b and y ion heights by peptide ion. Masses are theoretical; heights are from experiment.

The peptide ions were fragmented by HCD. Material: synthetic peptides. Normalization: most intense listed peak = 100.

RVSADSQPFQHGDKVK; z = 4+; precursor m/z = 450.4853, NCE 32
BEGIN PEAKS
147.113[18] (y1)
246.181[9] (y2)
256.177[8] (b2)
265.140[2] (b5(2+))
308.656[6] (b6(2+))
342.195[5] (y6(2+))
343.209[18] (b3)
352.526[11] (y9(3+))
374.276[10] (y3)
406.225[3] (y7(2+))
414.246[41] (b4)
479.759[17] (y8(2+))
489.303[2] (y4)
528.285[96] (y9(2+))
529.273[100] (b5)
546.325[16] (y5)
616.305[26] (b6)
683.383[21] (y6)
713.329[2] (b13(2+))
744.363[7] (b7)
811.442[9] (y7)
958.510[8] (y8)
1055.563[2] (y9)
END PEAKS

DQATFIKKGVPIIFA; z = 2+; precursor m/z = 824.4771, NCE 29
BEGIN PEAKS
237.123[49] (y2)
244.093[100] (b2)
315.130[50] (b3)
350.207[19] (y3)
416.178[32] (b4)
544.809[6] (b10(2+))
560.344[47] (y5)
563.246[13] (b5)
593.335[6] (b11(2+))
616.892[2] (y11(2+))
649.877[30] (b12(2+))
667.416[7] (y12(2+))
676.330[13] (b6)
702.934[8] (y13(2+))
706.419[57] (b13(2+))
766.964[12] (y14(2+))
779.953[23] (b14(2+))
804.425[2] (b7)
844.529[7] (y8)
932.520[7] (b8)
972.624[13] (y9)
989.541[8] (b9)
1085.708[9] (y10)
1088.610[55] (b10)
1232.776[8] (y11)
1298.747[12] (b12)
1333.824[5] (y12)
1404.861[2] (y13)
1411.831[6] (b13)
END PEAKS

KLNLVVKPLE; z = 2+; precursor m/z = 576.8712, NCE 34
BEGIN PEAKS
148.060[10] (y1)
242.186[21] (b2)
261.145[19] (y2)
356.229[10] (b3)
358.197[100] (y3)
446.803[13] (b8(2+))
469.313[10] (b4)
486.292[27] (y4)
503.345[10] (b9(2+))
568.382[19] (b5)
585.361[12] (y5)
667.450[17] (b6)
684.429[10] (y6)
795.545[10] (b7)
797.513[6] (y7)
911.556[12] (y8)
1024.640[4] (y9)
END PEAKS

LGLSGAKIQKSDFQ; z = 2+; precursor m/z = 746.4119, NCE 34
BEGIN PEAKS
147.076[100] (y1)
171.113[37] (b2)
284.197[25] (b3)
294.145[52] (y2)
371.229[10] (b4)
409.172[4] (y3)
428.250[4] (b5)
496.204[5] (y4)
497.272[4] (y8(2+))
499.287[12] (b6)
542.330[2] (b11(2+))
561.301[7] (y10(2+))
599.843[14] (b12(2+))
604.817[20] (y11(2+))
624.299[35] (y5)
627.382[17] (b7)
661.359[8] (y12(2+))
673.377[8] (b13(2+))
689.870[20] (y13(2+))
740.466[23] (b8)
752.357[17] (y6)
865.441[21] (y7)
868.525[14] (b9)
993.536[19] (y8)
996.620[5] (b10)
1064.573[9] (y9)
1083.652[3] (b11)
1121.595[18] (y10)
1198.679[10] (b12)
1208.627[15] (y11)
1378.733[3] (y13)
END PEAKS

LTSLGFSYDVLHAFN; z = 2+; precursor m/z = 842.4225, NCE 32
BEGIN PEAKS
133.061[5] (y1)
215.139[53] (b2)
280.129[3] (y2)
302.171[23] (b3)
351.166[3] (y3)
472.277[7] (b5)
488.225[100] (y4)
601.309[35] (y5)
619.345[2] (b6)
700.378[22] (y6)
702.862[3] (b13(2+))
815.405[25] (y7)
978.468[27] (y8)
1065.500[63] (y9)
1212.568[33] (y10)
1269.590[80] (y11)
1382.674[15] (y12)
1469.706[22] (y13)
1570.754[3] (y14)
END PEAKS

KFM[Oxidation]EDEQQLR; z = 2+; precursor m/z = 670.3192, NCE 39
BEGIN PEAKS
175.119[90] (y1)
276.171[20] (b2)
288.203[14] (y2)
416.262[22] (y3)
544.320[43] (y4)
673.363[100] (y5)
788.390[67] (y6)
917.432[59] (y7)
1064.468[12] (y8)
1211.536[4] (y9)
END PEAKS

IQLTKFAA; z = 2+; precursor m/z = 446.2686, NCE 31
BEGIN PEAKS
161.092[4] (y2)
242.150[69] (b2)
308.160[3] (y3)
355.234[5] (b3)
389.727[10] (y7(2+))
401.745[3] (b7(2+))
436.255[18] (y4)
537.303[32] (y5)
650.387[100] (y6)
731.445[4] (b6)
778.446[16] (y7)
802.482[4] (b7)
END PEAKS

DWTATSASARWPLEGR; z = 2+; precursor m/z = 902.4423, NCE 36
BEGIN PEAKS
175.119[22] (y1)
232.140[70] (y2)
302.114[38] (b2)
361.183[5] (y3)
403.161[18] (b3)
474.198[4] (b4)
474.267[1] (y4)
492.772[3] (y8(2+))
536.288[4] (y9(2+))
571.320[36] (y5)
571.807[2] (y10(2+))
575.246[3] (b5)
615.323[5] (y11(2+))
665.847[4] (y12(2+))
701.365[7] (y13(2+))
751.889[9] (y14(2+))
757.399[26] (y6)
844.929[100] (y15(2+))
984.537[1] (y8)
1047.485[11] (b10)
1142.607[2] (y10)
1229.639[3] (y11)
1233.565[4] (b11)
1443.702[3] (b13)
1572.744[7] (b14)
END PEAKS

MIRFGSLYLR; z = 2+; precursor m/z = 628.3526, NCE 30
BEGIN PEAKS
175.119[100] (y1)
245.132[18] (b2)
288.203[6] (y2)
401.233[32] (b3)
451.266[6] (y3)
484.755[7] (b8(2+))
506.290[15] (y8(2+))
548.301[3] (b4)
562.832[6] (y9(2+))
564.350[6] (y4)
605.323[4] (b5)
651.382[13] (y5)
692.355[8] (b6)
708.404[34] (y6)
805.439[35] (b7)
855.472[75] (y7)
968.502[48] (b8)
1081.586[39] (b9)
END PEAKS

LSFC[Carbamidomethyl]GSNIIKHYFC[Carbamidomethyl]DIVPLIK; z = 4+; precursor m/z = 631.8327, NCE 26
BEGIN PEAKS
147.113[6] (y1)
201.123[31] (b2)
235.670[3] (y4(2+))
260.197[4] (y2)
470.334[27] (y4)
479.276[4] (y8(2+))
508.222[1] (b4)
569.402[10] (y5)
576.606[1] (b14(3+))
614.948[4] (b15(3+))
654.029[1] (y16(3+))
673.036[18] (y17(3+))
682.486[6] (y6)
702.871[4] (y11(2+))
710.856[3] (b12(2+))
726.380[48] (y18(3+))
766.319[3] (b7)
766.918[7] (y12(2+))
775.403[96] (y19(3+))
797.513[8] (y7)
804.413[100] (y20(3+))
823.460[10] (y13(2+))
879.403[4] (b8)
880.002[3] (y14(2+))
921.919[8] (b15(2+))
937.024[3] (y15(2+))
957.544[10] (y8)
978.461[6] (b16(2+))
980.540[3] (y16(2+))
1009.051[14] (y17(2+))
1027.995[3] (b17(2+))
1076.521[3] (b18(2+))
1089.066[8] (y18(2+))
1104.612[4] (y9)
1133.063[1] (b19(2+))
1267.676[1] (y10)
END PEAKS